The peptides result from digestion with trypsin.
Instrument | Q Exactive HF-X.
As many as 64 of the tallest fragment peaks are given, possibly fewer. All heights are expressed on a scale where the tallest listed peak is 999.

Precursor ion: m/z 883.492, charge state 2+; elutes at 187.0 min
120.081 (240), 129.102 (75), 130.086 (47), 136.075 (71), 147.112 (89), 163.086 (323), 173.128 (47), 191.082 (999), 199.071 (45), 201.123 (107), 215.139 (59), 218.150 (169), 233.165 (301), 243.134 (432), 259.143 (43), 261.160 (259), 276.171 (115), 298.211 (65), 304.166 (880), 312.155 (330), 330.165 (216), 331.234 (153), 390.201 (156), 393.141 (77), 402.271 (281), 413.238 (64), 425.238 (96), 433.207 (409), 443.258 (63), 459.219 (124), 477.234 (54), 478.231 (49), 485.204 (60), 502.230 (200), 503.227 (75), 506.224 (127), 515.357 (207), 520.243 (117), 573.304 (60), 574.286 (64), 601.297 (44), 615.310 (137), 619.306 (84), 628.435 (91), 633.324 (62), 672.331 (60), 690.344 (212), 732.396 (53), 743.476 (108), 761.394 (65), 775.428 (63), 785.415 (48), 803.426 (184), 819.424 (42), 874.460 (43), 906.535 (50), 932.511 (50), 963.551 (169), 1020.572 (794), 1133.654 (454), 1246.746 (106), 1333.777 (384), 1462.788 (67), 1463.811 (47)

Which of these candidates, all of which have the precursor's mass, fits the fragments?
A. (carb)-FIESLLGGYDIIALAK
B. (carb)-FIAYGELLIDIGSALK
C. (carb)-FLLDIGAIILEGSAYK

A, sequence (carb)-FIESLLGGYDIIALAK. Matching b and y ions: 19 for A, 5 for B and 4 for C.

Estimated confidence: 0.90
Annotated peaks: 147.112 is y1, 218.150 is y2, 331.234 is y3, 402.271 is y4, 515.357 is y5, 628.435 is y6, 743.476 is y7, 906.535 is y8, 963.551 is y9, 1020.572 is y10, 1133.654 is y11, 1246.746 is y12, 1333.777 is y13, 191.082 is b1, 304.166 is b2, 433.207 is b3, 520.243 is b4, 633.324 is b5, 803.426 is b7, 129.102 is y1-18, 130.086 is y1-17, 201.123 is y2-17, 502.230 is b4-18, 615.310 is b5-18, 785.415 is b7-18, 163.086 is a1, 276.171 is a2, 215.139 is int. IE-28, 243.134 is int. IE, 298.211 is int. IIA, 312.155 is int. IES-18, 330.165 is int. IES, 393.141 is int. GGYD, 413.238 is int. DIIA, 120.081 is imm. F, 136.075 is imm. Y